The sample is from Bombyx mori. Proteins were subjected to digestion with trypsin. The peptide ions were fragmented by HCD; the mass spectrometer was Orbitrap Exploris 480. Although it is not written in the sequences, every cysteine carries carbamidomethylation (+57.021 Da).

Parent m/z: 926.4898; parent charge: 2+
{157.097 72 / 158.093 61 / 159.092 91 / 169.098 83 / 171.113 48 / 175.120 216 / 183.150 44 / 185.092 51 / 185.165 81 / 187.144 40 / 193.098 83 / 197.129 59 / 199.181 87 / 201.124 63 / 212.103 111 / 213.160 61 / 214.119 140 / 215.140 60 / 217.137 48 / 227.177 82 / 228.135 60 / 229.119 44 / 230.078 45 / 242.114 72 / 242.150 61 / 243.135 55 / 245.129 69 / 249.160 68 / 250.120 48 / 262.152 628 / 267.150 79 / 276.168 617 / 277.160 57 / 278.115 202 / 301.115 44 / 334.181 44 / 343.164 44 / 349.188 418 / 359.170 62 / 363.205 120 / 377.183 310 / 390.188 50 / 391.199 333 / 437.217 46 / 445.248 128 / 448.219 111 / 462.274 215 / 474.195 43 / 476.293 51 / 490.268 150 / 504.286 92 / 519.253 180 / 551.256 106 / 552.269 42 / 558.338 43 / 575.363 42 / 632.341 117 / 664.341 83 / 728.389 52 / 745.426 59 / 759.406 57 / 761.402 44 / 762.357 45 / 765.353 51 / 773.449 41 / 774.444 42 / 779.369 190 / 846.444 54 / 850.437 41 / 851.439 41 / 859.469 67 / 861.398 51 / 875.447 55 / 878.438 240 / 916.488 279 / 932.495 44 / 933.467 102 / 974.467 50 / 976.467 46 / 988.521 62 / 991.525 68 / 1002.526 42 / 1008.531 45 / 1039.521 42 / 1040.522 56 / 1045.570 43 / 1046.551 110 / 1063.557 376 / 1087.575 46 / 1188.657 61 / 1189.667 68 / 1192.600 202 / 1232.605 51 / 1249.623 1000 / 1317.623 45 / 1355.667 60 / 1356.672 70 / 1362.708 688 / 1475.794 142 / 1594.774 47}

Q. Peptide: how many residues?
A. Peptide length = 18 residues.

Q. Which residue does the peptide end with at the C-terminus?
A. Arginine, written R.

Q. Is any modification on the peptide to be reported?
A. Nope.

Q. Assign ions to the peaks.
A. 157.10: b_2, 158.09: y_1-NH3, 171.11: int(LG), 175.12: y_1, 199.18: int(IL-CO), 214.12: b_3, 227.18: int(IL), 228.14: int(NL), 242.15: int(IAG), 276.17: y_2, 278.12: int(GGY), 349.19: a_4, 359.17: b_4-H2O, 377.18: b_4, 391.20: y_3, 448.22: y_4, 462.27: a_5, 490.27: b_5, 519.25: y_5, 632.34: y_6, 745.43: y_7, 859.47: y_8, 916.49: y_9, 1063.56: y_10, 1192.60: y_11, 1232.61: y_12-NH3, 1249.62: y_12, 1362.71: y_13, 1475.79: y_14

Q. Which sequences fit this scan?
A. VGGYILGEFGNLIAGDTR
Certainty: 90%

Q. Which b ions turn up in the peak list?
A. b2, b3, b4 and b5.

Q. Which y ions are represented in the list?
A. y1, y2, y3, y4, y5, y6, y7, y8, y9, y10, y11, y12, y13 and y14.

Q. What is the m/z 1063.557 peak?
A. At m/z 1063.557: y_10, corresponding to the last 10 residues (FGNLIAGDTR), charge 1+.